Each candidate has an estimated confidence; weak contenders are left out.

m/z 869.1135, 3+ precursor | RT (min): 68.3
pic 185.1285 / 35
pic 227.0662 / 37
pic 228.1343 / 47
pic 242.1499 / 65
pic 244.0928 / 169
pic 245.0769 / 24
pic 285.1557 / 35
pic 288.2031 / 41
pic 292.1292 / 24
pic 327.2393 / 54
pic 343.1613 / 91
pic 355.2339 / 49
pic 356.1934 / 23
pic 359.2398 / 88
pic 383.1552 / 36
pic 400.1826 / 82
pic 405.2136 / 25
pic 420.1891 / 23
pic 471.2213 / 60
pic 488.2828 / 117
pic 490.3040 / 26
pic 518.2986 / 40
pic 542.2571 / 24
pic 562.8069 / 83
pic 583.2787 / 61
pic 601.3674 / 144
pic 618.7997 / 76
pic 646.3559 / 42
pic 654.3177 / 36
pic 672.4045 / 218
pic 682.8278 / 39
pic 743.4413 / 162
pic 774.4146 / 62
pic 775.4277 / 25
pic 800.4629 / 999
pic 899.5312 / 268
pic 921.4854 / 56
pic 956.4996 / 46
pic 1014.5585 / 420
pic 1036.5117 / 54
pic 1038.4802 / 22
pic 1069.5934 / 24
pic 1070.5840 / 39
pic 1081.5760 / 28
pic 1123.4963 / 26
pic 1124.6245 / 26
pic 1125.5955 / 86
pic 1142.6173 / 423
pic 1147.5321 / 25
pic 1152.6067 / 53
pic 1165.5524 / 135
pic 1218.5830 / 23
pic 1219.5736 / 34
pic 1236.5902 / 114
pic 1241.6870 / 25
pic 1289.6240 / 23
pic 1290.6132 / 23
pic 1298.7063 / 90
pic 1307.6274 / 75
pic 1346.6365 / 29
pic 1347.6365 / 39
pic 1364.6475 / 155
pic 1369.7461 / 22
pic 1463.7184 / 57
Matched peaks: 185.1285 -> b2, 227.0662 -> int. DE-H2O, 228.1343 -> int. VQ, 242.1499 -> b3, 244.0928 -> int. QD, 245.0769 -> int. DE, 285.1557 -> int. GVQ, 288.2031 -> y2, 292.1292 -> int. YQ, 327.2393 -> a4, 343.1613 -> int. VQD, 355.2339 -> b4, 356.1934 -> int. AGVQ, 359.2398 -> y3, 400.1826 -> int. GVQD, 405.2136 -> int. LYQ, 420.1891 -> int. YQQ, 488.2828 -> y4, 490.3040 -> a5, 518.2986 -> b5, 562.8069 -> y11-H2O++, 601.3674 -> y5, 646.3559 -> b6, 672.4045 -> y6, 743.4413 -> y7, 774.4146 -> b7, 800.4629 -> y8, 899.5312 -> y9, 921.4854 -> b8, 1014.5585 -> y10, 1036.5117 -> b9, 1125.5955 -> y11-NH3, 1142.6173 -> y11, 1147.5321 -> b10-H2O, 1165.5524 -> b10, 1218.5830 -> b11-H2O, 1219.5736 -> b11-NH3, 1236.5902 -> b11, 1241.6870 -> y12, 1289.6240 -> b12-H2O, 1298.7063 -> y13, 1307.6274 -> b12, 1346.6365 -> b13-H2O, 1347.6365 -> b13-H2O isotope, 1364.6475 -> b13, 1369.7461 -> y14, 1463.7184 -> b14
Candidate: ALGLYQQFDEAAGVQDVGAALEALR
Confidence: secure, 99%
Also possible: none
PTMs: none
Monoisotopic mass: 2604.3184 Da
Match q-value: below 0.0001
Protein match: Dienelactone hydrolase family protein (H16_A3488, Q0K615)
Protein's organism: Cupriavidus necator
Precursor neutral mass: 2604.319 Da
Residues the ladder does not order: A1-L2, L24-R25

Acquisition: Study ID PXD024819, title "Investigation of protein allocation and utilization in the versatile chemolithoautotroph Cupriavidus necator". Organism of origin: Cupriavidus necator H16. Experimental condition: strain: H16 (DSM 428); genome: GCA_000009285.2; material: whole cells; setting: chemostat steady state; medium: minimal medium, ammonium limitation (fructose carbon source); dilution rate: 0.25 per hour. Protease used: trypsin. Acquired on Q Exactive HF with HCD.